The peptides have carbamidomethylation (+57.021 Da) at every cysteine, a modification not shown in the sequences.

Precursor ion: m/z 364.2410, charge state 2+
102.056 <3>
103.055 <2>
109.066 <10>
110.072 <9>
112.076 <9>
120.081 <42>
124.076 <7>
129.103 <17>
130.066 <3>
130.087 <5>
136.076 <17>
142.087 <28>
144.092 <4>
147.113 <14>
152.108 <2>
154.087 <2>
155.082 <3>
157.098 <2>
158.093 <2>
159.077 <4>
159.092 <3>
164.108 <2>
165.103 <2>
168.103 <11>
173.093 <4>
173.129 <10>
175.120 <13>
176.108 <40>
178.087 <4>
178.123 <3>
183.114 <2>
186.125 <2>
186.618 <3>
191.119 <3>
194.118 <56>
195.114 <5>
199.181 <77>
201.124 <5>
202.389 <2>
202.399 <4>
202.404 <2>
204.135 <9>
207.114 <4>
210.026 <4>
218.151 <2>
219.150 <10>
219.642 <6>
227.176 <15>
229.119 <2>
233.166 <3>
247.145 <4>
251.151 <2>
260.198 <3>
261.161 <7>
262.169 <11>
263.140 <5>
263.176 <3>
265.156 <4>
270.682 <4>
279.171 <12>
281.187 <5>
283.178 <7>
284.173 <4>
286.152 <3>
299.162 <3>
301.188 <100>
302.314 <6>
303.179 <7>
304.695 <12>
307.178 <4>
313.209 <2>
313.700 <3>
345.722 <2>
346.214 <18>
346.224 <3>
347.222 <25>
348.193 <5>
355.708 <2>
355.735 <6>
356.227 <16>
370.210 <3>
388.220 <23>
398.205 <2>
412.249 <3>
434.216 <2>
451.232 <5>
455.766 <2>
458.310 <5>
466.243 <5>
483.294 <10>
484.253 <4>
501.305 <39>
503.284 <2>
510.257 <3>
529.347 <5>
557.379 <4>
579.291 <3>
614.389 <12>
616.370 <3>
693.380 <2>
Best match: LILSPGK, probability 85%; else LLLSPGK, probability 15%
The sequence fits with Ile and with Leu.
Mods: none
Formula: C34H62N8O9
Precursor error: +4.8 ppm
Matched intensity: 36%
Backbone bonds with an ion: 6 of 6
Stretches of unproven order: none
Labelled peaks for the first candidate:
y1	147.113
y2	204.135
y3	301.188
y4	388.220
y5	501.305
y6	614.389
b2	227.176
y1-18	129.103
y1-17	130.087
y2-18	186.125
y3-18	283.178
y4-18	370.210
y5-18	483.294
a2	199.181

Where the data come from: The origin of the sample is Bos taurus. Experimental condition: material: in vitro matured oocytes (pool of 200). Proteolysis was carried out with trypsin. Recorded on Q Exactive.